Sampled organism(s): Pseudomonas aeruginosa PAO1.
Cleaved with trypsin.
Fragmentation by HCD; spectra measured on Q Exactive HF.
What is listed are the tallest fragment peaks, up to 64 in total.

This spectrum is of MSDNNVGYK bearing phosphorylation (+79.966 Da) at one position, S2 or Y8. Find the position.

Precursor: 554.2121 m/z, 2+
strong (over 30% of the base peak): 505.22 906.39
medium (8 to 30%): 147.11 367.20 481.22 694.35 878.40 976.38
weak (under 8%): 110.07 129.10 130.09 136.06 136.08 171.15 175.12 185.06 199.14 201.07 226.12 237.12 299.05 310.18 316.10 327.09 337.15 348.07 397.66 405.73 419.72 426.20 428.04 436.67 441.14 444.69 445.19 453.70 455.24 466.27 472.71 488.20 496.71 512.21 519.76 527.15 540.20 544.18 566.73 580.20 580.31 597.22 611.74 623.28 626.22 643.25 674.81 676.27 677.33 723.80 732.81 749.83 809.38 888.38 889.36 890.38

The site of modification is S2; the peptide is MS(ph)DNNVGYK. Supporting ion data: y3+ at 367.20, y6+ at 694.35 and y7+ at 809.38. Fit: S2, not Y8.

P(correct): 99%
Fragment matches: y1+ (147.11), y2+ (310.18), y3+ (367.20), y4+ (466.27), y5+ (580.31), y6+ (694.35), y7+ (809.38), y8+ (976.38), b2+ (299.05), y1-H2O+ (129.10), y1-NH3+ (130.09), y6-NH3+ (677.33), y8-H3PO4+ (878.40), b2-H3PO4+ (201.07), b3-H3PO4+ (316.10), b5-H3PO4+ (544.18), b6-H3PO4+ (643.25), prec-H3PO4++ (505.22), imm(Y) (136.08)